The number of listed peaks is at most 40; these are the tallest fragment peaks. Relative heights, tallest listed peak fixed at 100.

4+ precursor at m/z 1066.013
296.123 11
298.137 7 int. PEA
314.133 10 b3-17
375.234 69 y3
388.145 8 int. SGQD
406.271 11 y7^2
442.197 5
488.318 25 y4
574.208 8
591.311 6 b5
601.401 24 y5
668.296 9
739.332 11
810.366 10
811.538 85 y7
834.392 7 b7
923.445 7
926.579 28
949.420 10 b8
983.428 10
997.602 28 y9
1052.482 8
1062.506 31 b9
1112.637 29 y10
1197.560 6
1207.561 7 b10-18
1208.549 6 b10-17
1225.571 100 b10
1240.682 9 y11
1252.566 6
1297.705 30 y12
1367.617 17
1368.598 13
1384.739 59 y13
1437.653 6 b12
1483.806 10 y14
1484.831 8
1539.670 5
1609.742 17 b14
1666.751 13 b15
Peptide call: KSDLFQDDLYPDTAGPEAALEAEDWVSGQDADPILISLR
P(correct): 0.99
Formula: C188H286N46O67; Theoretical neutral mass: 4260.0386 Da; Explained intensity: 79%; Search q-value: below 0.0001; Protein match: Coronin (Coro1b, G3I3Z5); Position in protein: 355-393; Stretches of unproven order: K1-F5, Q6-D7, P11-D12, T13-A14, P16-W25, A31-D32, P33-I34, S37-R39

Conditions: Taxonomy: Cricetulus griseus. Recorded for this sample: strain: CHO-K1 (monoclonal antibody producing); material: cells; medium: SFM-II; treatment: temperature shift to 31 °C. Proteins were proteolysed with trypsin. How were the spectra acquired? On Orbitrap Eclipse, using HCD.